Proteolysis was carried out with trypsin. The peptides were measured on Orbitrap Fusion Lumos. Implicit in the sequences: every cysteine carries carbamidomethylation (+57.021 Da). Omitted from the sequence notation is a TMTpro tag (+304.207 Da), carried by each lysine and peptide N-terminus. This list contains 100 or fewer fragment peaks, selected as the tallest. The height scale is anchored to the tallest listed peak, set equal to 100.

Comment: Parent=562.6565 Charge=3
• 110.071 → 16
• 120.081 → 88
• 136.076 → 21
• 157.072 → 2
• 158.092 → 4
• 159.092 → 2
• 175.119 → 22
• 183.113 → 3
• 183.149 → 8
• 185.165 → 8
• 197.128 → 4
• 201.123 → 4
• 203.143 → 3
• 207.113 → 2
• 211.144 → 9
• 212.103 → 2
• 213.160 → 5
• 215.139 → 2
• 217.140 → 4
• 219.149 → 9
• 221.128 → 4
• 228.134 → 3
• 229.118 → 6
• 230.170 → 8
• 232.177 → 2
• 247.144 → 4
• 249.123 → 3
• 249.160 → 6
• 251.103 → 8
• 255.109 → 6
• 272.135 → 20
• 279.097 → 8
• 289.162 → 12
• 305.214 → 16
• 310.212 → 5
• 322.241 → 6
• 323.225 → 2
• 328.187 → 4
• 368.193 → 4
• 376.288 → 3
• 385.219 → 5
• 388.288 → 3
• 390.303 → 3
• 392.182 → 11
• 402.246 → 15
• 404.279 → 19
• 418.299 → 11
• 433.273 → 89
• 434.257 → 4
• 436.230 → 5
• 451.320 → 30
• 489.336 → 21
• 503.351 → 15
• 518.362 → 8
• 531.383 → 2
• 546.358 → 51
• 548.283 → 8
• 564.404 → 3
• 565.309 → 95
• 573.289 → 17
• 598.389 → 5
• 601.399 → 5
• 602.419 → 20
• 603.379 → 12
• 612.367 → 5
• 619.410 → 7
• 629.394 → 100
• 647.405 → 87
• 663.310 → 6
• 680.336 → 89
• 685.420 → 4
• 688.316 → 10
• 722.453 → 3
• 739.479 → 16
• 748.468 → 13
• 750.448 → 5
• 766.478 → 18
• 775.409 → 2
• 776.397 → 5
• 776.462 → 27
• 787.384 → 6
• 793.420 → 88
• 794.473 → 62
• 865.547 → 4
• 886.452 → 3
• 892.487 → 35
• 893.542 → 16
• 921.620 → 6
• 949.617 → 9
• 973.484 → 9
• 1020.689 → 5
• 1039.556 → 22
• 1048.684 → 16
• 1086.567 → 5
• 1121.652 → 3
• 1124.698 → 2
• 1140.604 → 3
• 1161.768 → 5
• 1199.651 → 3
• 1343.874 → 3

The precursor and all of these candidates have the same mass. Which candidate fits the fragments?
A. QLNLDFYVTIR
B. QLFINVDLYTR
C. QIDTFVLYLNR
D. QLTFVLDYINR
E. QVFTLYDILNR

Answer D: QLTFVLDYINR. How many b and y ions match? 4 for A, 4 for B, 8 for C, 15 for D and 6 for E.

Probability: 99%
Fragment ions:
120.081,immonium F
136.076,immonium Y
158.092,y1-NH3
175.119,y1
185.165,internal-VL-CO
197.128,internal-LT-H2O
201.123,internal-LD-CO
213.160,internal-VL
215.139,internal-LT
219.149,internal-FV-CO
221.128,internal-TF-CO
228.134,internal-IN
229.118,internal-LD
247.144,internal-FV
249.123,internal-TF
251.103,internal-DY-CO
272.135,y2-NH3
279.097,internal-DY
289.162,y2
305.214,tag ion
328.187,internal-VLD
385.219,y3-NH3
392.182,internal-LDY
402.246,y3
433.273,b1
518.362,a2
546.358,b2
548.283,y4-NH3
565.309,y4
619.410,a3
629.394,b3-H2O
647.405,b3
663.310,y5-NH3
680.336,y5
766.478,a4
775.409,y6-H2O
776.397,y6-NH3
776.462,b4-H2O
793.420,y6
794.473,b4
865.547,a5
892.487,y7
893.542,b5
1039.556,y8
1121.652,b7
1140.604,y9
Probably co-isolated: VVVHPLVLLSVVDHFNR, charge 4, m/z 562.59; its peaks: y3 436.230, b2 503.351, y4 573.289, b3 602.419, y5 688.316, b4 739.479, y6 787.384, y7 886.452, b6 949.617, y8 973.484, b7 1048.684, y9 1086.567, b8 1161.768, y10 1199.651